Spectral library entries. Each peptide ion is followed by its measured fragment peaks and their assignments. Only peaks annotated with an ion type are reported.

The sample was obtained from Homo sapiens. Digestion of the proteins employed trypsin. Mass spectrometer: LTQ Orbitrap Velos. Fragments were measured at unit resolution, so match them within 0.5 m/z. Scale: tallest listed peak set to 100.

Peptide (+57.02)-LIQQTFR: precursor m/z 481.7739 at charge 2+
793.47 2 y6 isotope
792.47 7 y6
680.40 30 y5 isotope
679.39 100 y5
663.44 2 y5-NH3 isotope
662.38 7 y5-NH3
661.32 4 y5-H2O
641.52 2 b5
552.31 4 y4 isotope
551.32 22 y4
423.30 7 y3
412.34 4 b3
322.31 4 y2
284.23 14 b2
256.22 45 a2
175.15 1 y1
143.08 8 a1
Assignment confidence: 0.85